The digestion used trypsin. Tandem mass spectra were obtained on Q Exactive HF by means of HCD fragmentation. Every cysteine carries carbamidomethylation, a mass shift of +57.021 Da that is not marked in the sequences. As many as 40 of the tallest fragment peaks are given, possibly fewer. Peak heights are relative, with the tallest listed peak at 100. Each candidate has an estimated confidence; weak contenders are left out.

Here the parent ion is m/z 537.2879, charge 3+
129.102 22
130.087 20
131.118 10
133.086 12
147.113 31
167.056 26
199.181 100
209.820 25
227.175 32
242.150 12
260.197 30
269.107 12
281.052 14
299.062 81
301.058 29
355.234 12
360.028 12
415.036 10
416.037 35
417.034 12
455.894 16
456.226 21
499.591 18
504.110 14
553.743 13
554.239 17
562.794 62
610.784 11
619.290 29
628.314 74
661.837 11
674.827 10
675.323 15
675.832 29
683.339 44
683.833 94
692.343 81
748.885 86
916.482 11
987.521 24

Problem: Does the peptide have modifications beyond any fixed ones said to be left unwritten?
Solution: No, there is none to report.

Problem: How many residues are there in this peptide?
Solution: Peptide length = 13 residues.

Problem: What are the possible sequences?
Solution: ILQMHANQREEIK (0.99)

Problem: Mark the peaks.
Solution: 129.102: y_1-H2O+; 130.087: y_1-NH3+; 147.113: y_1+; 199.181: a_2+; 227.175: b_2+; 242.150: int LQ; 260.197: y_2+; 269.107: int MH; 355.234: b_3+; 499.591: y_12+++; 562.794: y_9++; 628.314: y_10++; 675.832: b_11++; 683.339: y_11-H2O++; 683.833: y_11-NH3++; 692.343: y_11++; 748.885: y_12++; 916.482: y_7+; 987.521: y_8+